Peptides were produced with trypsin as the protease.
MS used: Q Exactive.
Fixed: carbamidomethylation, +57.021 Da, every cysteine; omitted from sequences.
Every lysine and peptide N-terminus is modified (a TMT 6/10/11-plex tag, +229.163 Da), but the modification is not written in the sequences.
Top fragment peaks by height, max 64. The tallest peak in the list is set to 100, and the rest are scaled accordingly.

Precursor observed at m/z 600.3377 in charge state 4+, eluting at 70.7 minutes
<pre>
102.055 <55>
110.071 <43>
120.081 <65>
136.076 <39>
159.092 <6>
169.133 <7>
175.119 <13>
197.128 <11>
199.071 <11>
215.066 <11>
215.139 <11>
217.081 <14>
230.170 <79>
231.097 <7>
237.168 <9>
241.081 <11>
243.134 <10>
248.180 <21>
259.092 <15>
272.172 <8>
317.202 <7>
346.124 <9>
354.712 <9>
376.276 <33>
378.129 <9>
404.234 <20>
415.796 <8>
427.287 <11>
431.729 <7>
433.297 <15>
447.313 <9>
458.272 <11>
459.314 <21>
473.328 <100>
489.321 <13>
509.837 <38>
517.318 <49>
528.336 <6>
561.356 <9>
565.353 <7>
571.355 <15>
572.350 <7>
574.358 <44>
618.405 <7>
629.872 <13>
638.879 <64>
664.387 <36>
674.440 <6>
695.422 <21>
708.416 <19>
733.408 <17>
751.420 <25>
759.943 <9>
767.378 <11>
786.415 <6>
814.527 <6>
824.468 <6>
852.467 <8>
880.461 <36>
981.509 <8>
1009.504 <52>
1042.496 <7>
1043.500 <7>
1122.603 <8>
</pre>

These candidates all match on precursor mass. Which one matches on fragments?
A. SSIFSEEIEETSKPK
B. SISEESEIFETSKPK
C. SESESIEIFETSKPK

Choice A (SSIFSEEIEETSKPK). Ion types: b and y; matched: 18 for A, 9 for B and 8 for C.

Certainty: 0.99
Labelled peaks:
immonium E: 102.055
immonium F: 120.081
int SE-H2O: 199.071
int EI-CO: 215.139
int SE: 217.081
intact tag: 230.170
int ET: 231.097
y2²⁺: 237.168
int EE-H2O: 241.081
int EI: 243.134
int EE: 259.092
b1: 317.202
int SEE: 346.124
y1: 376.276
b2: 404.234
y3²⁺: 415.796
y4²⁺: 459.314
y2: 473.328
a3: 489.321
y5²⁺: 509.837
b3: 517.318
y6-H2O²⁺: 565.353
y6²⁺: 574.358
y7-H2O²⁺: 629.872
y7²⁺: 638.879
b4: 664.387
y8²⁺: 695.422
b5-H2O: 733.408
b5: 751.420
y9²⁺: 759.943
y10²⁺: 824.468
a6: 852.467
b6: 880.461
a7: 981.509
b7: 1009.504